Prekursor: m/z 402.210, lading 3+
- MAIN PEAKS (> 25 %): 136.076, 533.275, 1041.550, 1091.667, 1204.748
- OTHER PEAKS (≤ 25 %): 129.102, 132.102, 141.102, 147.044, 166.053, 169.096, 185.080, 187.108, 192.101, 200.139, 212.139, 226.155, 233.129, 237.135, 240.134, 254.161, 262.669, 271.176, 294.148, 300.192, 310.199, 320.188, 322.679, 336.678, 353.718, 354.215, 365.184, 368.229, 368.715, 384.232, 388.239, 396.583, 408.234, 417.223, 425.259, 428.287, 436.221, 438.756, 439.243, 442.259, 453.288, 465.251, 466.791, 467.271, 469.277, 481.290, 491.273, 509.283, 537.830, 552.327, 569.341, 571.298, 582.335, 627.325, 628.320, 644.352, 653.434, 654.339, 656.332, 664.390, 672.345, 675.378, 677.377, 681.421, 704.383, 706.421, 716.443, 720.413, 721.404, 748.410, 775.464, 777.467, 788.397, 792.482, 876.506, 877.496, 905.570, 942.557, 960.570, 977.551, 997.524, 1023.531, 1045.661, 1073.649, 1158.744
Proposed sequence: YPRPGTPAAKM[Oxidation]
Certainty: confident
Other contenders: -
PTMs: oxidation on M11
Explained intensity: 36%
Bond coverage: 8 of 10
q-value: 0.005
Source protein: Threonylcarbamoyladenosine tRNA methylthiotransferase (CDKAL1, Q5VV42)
Observed mass: 1203.608 Da
Assignments:
- 136.076: imm(Y)
- 166.053: y(1)
- 233.129: a(2)
- 240.134: int(PAA)
- 271.176: int(AAK)
- 294.148: y(2)
- 336.678: b(6)^2+
- 365.184: y(3)
- 368.229: int(PAAK)
- 408.234: int(PRPG)
- 417.223: b(3)
- 436.221: y(4)
- 469.277: y(5)-CH4SO
- 509.283: int(PRPGT)
- 533.275: y(5)
- 571.298: b(5)
- 644.352: a(6)
- 654.339: b(6)-H2O
- 672.345: b(6)
- 788.397: y(8)
- 977.551: y(10)-CH4SO
- 1023.531: y(10)-H2O
- 1041.550: y(10)

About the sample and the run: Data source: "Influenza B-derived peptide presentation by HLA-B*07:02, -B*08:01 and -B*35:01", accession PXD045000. Material from Homo sapiens was analysed. The sample: strain: C1R.B*07:02; material: B-lymphoblastoid cells; genotype: transfected with HLA-B*07:02; treatment: uninfected; extract: HLA class I peptides immunopurified with W6/32 antibody; fraction: pool 9. The peptides under study were measured in the absence of a protease digestion step. For these measurements the instrument was Q Exactive.